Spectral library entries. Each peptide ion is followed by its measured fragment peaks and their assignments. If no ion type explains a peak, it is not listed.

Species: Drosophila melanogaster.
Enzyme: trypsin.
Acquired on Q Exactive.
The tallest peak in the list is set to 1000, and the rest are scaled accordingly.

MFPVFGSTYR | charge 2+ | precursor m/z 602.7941
104.0531[126] [imm M]
120.0808[217] [imm F]
136.0756[112] [imm Y]
158.0933[31] [y(1)-NH3]
169.1335[669] [internal PV-CO]
175.1190[146] [y(1)]
197.1284[373] [internal PV]
251.1210[515] [a(2)]
279.1157[100] [b(2)]
338.1824[15] [y(2)]
344.1988[52] [internal FPV]
376.1653[48] [b(3)]
463.7396[180] [y(8)²⁺]
526.2641[33] [y(4)]
583.2839[295] [y(5)]
730.3506[1000] [y(6)]
829.4211[271] [y(7)]
926.4731[681] [y(8)]
Assignment confidence: 99%

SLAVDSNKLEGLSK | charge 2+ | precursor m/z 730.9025
129.1023[856] [y(1)-H2O]
130.0859[107] [y(1)-NH3]
143.1177[90] [internal AV-CO]
147.1127[423] [y(1)]
171.1129[100] [internal AV]
173.1280[1000] [a(2)]
201.1230[995] [b(2)]
234.1446[330] [y(2)]
244.1663[241] [a(3)]
272.1595[896] [b(3)]
404.2501[105] [y(4)]
595.3224[435] [y(11)²⁺]
630.8449[955] [y(12)²⁺]
646.3770[96] [y(6)]
975.5396[405] [y(9)]
1090.5753[776] [y(10)]
1189.6354[352] [y(11)]
1260.6704[529] [y(12)]
Assignment confidence: 99%